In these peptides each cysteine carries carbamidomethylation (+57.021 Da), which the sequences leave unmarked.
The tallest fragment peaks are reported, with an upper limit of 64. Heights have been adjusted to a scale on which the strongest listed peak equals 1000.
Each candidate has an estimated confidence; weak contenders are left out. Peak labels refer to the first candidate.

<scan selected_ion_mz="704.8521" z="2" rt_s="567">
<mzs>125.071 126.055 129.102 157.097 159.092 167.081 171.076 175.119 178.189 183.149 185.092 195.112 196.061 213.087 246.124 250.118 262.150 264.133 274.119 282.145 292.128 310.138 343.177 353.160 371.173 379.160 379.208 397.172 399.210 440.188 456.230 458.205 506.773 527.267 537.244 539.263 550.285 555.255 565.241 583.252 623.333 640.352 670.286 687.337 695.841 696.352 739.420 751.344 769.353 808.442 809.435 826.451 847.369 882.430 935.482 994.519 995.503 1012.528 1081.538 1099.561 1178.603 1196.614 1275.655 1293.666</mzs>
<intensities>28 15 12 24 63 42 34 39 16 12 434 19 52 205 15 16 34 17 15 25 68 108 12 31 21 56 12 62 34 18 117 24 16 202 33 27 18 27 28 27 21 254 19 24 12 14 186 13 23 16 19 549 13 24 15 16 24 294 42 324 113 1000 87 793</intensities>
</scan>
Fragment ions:
mz,ion
175.119,y1
262.150,y2
399.210,y3
456.230,y4
527.267,y5
640.352,y6
739.420,y7
826.451,y8
1012.528,y9
506.773,y9 2+
1099.561,y10
550.285,y10 2+
1196.614,y11
1293.666,y12
213.087,b2
310.138,b3
397.172,b4
583.252,b5
670.286,b6
769.353,b7
882.430,b8
808.442,y8-H2O
994.519,y9-H2O
995.503,y9-NH3
1178.603,y11-H2O
1275.655,y12-H2O
292.128,b3-H2O
379.160,b4-H2O
565.241,b5-H2O
751.344,b7-H2O
185.092,a2
282.145,a3
555.255,a5
695.841,p-H2O 2+
195.112,int(PP)
246.124,int(SW-CO)
274.119,int(SW)
353.160,int(PSW-H2O)
371.173,int(PSW)
379.208,int(LAGH)
458.205,int(PSWS)
159.092,Imm-W
Best match: DPPSWSVLAGHSR
Est. probability: 99%
Theoretical neutral mass: 1407.6895 Da
Backbone bonds with an ion: 12 of 12
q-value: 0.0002
Order taken from the database: none

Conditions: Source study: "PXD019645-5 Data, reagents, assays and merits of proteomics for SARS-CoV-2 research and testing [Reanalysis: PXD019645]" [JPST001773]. Protease: trypsin. Spectra were acquired on Orbitrap Fusion Lumos.